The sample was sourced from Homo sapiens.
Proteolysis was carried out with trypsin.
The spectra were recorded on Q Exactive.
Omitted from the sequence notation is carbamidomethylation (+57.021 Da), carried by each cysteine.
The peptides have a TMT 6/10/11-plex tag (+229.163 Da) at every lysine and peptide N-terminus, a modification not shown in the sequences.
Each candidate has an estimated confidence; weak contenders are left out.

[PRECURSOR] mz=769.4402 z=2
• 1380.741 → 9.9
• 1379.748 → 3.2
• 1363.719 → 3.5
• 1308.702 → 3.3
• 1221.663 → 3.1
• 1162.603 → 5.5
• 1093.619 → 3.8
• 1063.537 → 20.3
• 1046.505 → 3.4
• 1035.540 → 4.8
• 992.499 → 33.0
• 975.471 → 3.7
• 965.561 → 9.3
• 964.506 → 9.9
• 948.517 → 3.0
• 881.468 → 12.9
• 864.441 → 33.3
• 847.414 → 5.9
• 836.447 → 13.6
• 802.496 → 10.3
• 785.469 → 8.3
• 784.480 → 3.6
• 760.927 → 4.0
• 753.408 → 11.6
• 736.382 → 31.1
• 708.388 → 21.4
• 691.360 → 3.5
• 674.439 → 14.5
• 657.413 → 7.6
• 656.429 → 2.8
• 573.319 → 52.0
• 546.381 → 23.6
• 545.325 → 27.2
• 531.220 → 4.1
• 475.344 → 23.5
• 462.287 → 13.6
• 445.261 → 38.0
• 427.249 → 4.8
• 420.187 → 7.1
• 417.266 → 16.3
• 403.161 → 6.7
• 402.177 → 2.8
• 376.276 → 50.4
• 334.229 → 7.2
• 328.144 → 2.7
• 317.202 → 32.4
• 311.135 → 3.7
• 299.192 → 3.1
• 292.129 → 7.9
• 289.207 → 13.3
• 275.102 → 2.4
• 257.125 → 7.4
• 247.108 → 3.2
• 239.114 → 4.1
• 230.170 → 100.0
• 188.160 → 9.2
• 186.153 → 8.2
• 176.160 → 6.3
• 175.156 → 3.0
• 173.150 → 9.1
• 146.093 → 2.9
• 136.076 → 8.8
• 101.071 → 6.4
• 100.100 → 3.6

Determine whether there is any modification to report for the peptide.
Negative.

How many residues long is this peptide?
9 residues in total.

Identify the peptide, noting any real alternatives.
{"SQQYQQAVK": "high"}

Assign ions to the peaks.
immonium Q	101.071
immonium Y	136.076
whole tag	230.170
int. QQ	257.125
a1	289.207
int. QY	292.129
b1	317.202
y1	376.276
a2	417.266
int. QQY	420.187
b2-H2O	427.249
b2	445.261
y2	475.344
a3	545.325
y3	546.381
b3	573.319
y4-H2O	656.429
y4-NH3	657.413
y4	674.439
a4	708.388
b4	736.382
precursor-NH3++	760.927
y5-NH3	785.469
y5	802.496
a5	836.447
b5-NH3	847.414
b5	864.441
a6	964.506
y6	965.561
b6-NH3	975.471
b6	992.499
a7	1035.540
b7-NH3	1046.505
b7	1063.537
y7	1093.619
b8	1162.603

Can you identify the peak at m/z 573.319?
Ion: b3. m/z: 573.319. Corresponds to the first 3 residues (SQQ), charge 1+.

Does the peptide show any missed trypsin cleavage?
Zero missed sites.